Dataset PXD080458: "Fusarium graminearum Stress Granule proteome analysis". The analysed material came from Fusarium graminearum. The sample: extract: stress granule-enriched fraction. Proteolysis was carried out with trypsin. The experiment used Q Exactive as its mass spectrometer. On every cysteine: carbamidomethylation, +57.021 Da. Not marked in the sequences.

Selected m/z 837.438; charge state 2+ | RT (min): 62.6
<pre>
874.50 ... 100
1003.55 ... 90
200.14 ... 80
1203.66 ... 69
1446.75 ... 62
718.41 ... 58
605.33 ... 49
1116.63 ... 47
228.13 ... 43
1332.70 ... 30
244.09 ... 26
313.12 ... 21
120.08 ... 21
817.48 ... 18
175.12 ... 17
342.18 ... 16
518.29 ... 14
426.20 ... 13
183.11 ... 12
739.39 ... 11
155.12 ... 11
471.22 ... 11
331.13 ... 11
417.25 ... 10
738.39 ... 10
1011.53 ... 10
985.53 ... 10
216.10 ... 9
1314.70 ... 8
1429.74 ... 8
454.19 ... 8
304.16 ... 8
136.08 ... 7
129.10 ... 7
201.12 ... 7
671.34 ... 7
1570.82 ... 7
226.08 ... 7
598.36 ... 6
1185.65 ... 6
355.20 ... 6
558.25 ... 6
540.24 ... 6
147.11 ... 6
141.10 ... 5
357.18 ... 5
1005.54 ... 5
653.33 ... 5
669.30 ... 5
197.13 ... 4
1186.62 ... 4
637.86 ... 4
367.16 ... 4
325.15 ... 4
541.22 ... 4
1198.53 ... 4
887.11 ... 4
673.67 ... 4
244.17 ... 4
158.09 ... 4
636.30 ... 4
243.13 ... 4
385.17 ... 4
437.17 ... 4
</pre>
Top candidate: NINESLEGVISTLER
Confidence in the match: 0.99
Modifications: none
Formula: C70H120N20O27
Matched intensity: 83%
Bond coverage: 13 of 14
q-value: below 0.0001
Protein: DASH complex subunit DUO1 (FUG_LOCUS187967, A0A2H3FCF1)
Protein's organism: Gibberella zeae
Measured neutral mass: 1672.861 Da
Order not fixed by the main ion series: N1-I2
Fragment matches:
<pre>
874.50 ... 100 (y8)
1003.55 ... 90 (y9)
200.14 ... 80 (a2)
1203.66 ... 69 (y11)
1446.75 ... 62 (y13)
718.41 ... 58 (y6)
605.33 ... 49 (y5)
1116.63 ... 47 (y10)
228.13 ... 43 (b2)
1332.70 ... 30 (y12)
244.09 ... 26 (int NE)
313.12 ... 21 (int NES-18)
120.08 ... 21 (?)
817.48 ... 18 (y7)
175.12 ... 17 (y1)
342.18 ... 16 (b3)
518.29 ... 14 (y4)
426.20 ... 13 (?)
183.11 ... 12 (int SL-18)
739.39 ... 11 (?)
155.12 ... 11 (?)
471.22 ... 11 (b4)
331.13 ... 11 (int NES)
417.25 ... 10 (y3)
738.39 ... 10 (?)
1011.53 ... 10 (?)
985.53 ... 10 (y9-18)
216.10 ... 9 (int NE-28)
1314.70 ... 8 (y12-18)
1429.74 ... 8 (?)
454.19 ... 8 (b4-17)
304.16 ... 8 (y2)
136.08 ... 7 (?)
129.10 ... 7 (?)
201.12 ... 7 (int SL)
671.34 ... 7 (b6)
1570.82 ... 7 (?)
226.08 ... 7 (int NE-18)
598.36 ... 6 (?)
1185.65 ... 6 (y11-18)
355.20 ... 6 (?)
558.25 ... 6 (b5)
540.24 ... 6 (b5-18)
147.11 ... 6 (?)
141.10 ... 5 (?)
357.18 ... 5 (int INE)
1005.54 ... 5 (?)
653.33 ... 5 (b6-18)
669.30 ... 5 (?)
197.13 ... 4 (?)
1186.62 ... 4 (y11-17)
637.86 ... 4 (?)
367.16 ... 4 (?)
325.15 ... 4 (b3-17)
541.22 ... 4 (b5-17)
1198.53 ... 4 (?)
887.11 ... 4 (?)
673.67 ... 4 (?)
244.17 ... 4 (?)
158.09 ... 4 (y1-17)
636.30 ... 4 (?)
243.13 ... 4 (int LE)
385.17 ... 4 (?)
437.17 ... 4 (?)
</pre>